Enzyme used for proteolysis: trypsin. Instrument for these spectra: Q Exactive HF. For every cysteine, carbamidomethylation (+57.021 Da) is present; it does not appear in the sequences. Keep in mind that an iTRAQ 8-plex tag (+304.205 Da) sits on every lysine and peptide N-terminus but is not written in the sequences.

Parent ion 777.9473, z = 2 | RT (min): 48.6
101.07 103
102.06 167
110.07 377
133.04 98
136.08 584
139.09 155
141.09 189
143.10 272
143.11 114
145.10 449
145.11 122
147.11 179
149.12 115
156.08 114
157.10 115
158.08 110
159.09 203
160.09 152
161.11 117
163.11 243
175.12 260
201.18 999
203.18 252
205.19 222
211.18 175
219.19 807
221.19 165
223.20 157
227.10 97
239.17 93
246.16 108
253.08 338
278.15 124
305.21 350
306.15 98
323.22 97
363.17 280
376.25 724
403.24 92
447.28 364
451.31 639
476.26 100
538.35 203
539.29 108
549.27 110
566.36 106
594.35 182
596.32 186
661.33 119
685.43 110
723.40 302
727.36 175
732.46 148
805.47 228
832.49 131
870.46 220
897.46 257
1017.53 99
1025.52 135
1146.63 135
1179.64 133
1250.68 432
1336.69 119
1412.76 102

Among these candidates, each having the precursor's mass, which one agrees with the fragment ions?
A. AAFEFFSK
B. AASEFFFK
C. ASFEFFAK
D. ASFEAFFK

(A)
Matching the b and y ions to the spectrum gives 11 for A, 4 for B, 3 for C and 3 for D.

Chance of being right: 99%
Labelled peaks:
102.06	imm(E)
376.25	b1
447.28	b2
451.31	y1
538.35	y2
566.36	a3
594.35	b3
685.43	y3
723.40	b4
832.49	y4
870.46	b5
1017.53	b6
1179.64	y7